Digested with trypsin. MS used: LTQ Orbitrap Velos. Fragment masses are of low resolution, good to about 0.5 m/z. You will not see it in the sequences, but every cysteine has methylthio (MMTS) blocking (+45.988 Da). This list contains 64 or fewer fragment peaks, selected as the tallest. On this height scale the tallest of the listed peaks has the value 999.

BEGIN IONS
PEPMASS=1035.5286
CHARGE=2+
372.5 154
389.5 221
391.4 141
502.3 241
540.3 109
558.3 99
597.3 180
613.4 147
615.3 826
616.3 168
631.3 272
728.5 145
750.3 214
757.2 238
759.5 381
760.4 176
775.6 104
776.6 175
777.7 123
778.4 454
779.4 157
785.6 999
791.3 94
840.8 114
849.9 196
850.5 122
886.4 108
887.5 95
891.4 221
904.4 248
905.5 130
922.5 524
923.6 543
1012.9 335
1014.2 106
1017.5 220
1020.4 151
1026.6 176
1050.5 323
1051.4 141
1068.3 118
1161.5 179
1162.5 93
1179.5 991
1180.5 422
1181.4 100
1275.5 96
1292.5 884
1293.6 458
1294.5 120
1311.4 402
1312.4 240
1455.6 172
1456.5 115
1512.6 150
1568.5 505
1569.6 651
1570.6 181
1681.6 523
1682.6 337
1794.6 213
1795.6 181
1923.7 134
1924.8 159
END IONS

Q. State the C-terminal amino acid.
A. K, that is, lysine.

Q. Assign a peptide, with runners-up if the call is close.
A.
  [Gln->pyro-Glu]-QLFEGGYLEQYKEIIEK - 0.99

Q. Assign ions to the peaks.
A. {"y4": 502.3, "b5-H2O": 540.3, "b5": 558.3, "b6-H2O": 597.3, "y5-H2O": 613.4, "b6": 615.3, "b6 isotope": 616.3, "y5": 631.3, "y11++": 728.5, "a7": 750.3, "y12++": 757.2, "y6": 759.5, "b7": 778.4, "b7 isotope": 779.4, "y13++": 785.6, "y14++": 849.9, "b8": 891.4, "y7": 922.5, "y15++": 923.6, "b9": 1020.4, "p-H2O++": 1026.6, "y8": 1050.5, "y8 isotope": 1051.4, "y9-H2O": 1161.5, "y9-H2O isotope": 1162.5, "y9": 1179.5, "y9 isotope": 1180.5, "y10": 1292.5, "y10 isotope": 1293.6, "b11": 1311.4, "b11 isotope": 1312.4, "y11": 1455.6, "y11 isotope": 1456.5, "y12": 1512.6, "b13": 1568.5, "y13": 1569.6, "y13 isotope": 1570.6, "b14": 1681.6, "b14 isotope": 1682.6, "b15": 1794.6, "b15 isotope": 1795.6, "b16": 1923.7, "b16 isotope": 1924.8}

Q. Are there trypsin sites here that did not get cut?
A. 1, namely after K12.

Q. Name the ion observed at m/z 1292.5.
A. At m/z 1292.5 the ion is y10, which denotes the last 10 residues (LEQYKEIIEK), charge 1+.